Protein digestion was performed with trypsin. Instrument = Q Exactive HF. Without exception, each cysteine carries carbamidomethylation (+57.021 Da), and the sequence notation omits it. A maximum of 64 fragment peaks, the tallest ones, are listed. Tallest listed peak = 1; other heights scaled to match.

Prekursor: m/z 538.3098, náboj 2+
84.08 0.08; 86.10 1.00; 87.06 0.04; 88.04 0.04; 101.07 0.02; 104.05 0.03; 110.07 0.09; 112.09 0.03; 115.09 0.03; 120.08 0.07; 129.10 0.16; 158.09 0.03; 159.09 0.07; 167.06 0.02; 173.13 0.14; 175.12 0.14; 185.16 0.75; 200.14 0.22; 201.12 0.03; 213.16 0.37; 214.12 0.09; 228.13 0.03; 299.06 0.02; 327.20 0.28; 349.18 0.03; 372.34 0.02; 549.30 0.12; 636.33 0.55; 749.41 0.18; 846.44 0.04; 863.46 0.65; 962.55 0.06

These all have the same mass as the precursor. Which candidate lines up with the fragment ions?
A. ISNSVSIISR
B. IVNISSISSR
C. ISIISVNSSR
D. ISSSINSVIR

Option B. Tally of matched b and y ions: 2 for A, 8 for B, 3 for C and 2 for D.

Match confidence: confident, 99%
Fragment ions: 86.10 = Imm-L/I; 185.16 = a(2); 863.46 = y(8); 636.33 = y(6); 213.16 = b(2); 327.20 = b(3); 200.14 = internal NI-CO; 749.41 = y(7); 173.13 = internal IS-CO; 175.12 = y(1); 549.30 = y(5); 214.12 = internal VN; 87.06 = Imm-N; 228.13 = internal NI; 158.09 = y(1)-NH3; 201.12 = internal IS; 112.09 = Imm-R-NH3; 349.18 = y(3)